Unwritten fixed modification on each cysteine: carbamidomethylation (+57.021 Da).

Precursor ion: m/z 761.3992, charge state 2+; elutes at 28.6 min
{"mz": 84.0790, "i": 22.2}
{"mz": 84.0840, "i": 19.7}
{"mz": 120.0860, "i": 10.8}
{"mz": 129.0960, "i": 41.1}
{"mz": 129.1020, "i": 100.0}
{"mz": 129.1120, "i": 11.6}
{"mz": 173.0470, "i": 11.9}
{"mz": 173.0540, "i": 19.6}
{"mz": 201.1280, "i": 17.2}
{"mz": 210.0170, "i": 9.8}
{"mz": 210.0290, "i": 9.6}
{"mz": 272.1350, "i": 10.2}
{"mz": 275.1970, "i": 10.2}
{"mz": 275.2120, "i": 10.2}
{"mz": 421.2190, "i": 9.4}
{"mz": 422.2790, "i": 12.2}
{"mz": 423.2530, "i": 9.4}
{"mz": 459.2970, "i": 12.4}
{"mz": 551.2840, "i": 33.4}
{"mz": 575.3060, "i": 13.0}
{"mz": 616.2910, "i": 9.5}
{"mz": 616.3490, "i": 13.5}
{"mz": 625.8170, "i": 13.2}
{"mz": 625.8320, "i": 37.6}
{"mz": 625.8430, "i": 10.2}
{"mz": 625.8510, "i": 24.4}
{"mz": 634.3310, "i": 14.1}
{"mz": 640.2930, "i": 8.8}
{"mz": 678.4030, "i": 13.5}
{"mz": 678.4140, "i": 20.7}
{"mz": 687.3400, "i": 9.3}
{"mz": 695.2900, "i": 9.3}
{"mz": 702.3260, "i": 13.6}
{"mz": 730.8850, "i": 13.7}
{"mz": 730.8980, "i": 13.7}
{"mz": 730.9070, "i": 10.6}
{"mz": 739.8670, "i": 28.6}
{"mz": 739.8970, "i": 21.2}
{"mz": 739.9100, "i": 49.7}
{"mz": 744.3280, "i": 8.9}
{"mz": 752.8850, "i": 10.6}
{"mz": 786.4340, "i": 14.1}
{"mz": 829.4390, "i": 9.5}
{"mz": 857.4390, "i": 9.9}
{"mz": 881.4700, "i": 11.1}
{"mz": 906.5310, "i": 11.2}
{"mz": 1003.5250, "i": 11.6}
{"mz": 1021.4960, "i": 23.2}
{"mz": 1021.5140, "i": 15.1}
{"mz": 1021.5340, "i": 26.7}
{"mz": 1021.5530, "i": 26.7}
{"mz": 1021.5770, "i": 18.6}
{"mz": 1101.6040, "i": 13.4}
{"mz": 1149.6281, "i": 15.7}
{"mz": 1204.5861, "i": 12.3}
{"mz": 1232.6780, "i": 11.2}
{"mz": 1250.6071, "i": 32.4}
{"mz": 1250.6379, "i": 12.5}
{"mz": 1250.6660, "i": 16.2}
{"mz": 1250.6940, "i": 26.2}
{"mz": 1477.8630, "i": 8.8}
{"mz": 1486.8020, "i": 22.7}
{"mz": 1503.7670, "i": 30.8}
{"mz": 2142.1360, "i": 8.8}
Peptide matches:
1) (carb)-EVTKDEVNAAFKK: 0.85
2) none of these: 0.15
Mods: carbamylation on the N-terminus | Elemental formula: C66H108N18O23 | Precursor error: +0.2 ppm | Bond coverage: 8 of 12 | Observed mass: 1520.784 Da | Order not shown by the fragments: E6-V7, N8-A10
Labelled peaks: 129.1020 (y1-H2O); 1021.5340 (y9); 173.0540 (b1); 1250.6660 (y11); 1149.6281 (y10); 678.4030 (y6); 575.3060 (y10++); 422.2790 (y3); 1003.5250 (y9-H2O); 1232.6780 (y11-H2O); 752.8850 (parent-NH3++); 275.2120 (y2); 625.8430 (y11++); 616.2910 (b5)

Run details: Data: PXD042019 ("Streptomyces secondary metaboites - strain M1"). Organism of origin: Streptomyces globisporus. Sample details: strain: M1 (rhizosphere isolate); material: mycelium (intracellular proteins); time: 3 days; extract: tryptic/Lys-C peptides of TCA-precipitated protein. The enzyme used for digestion was trypsin. Spectra were acquired on TripleTOF 5600.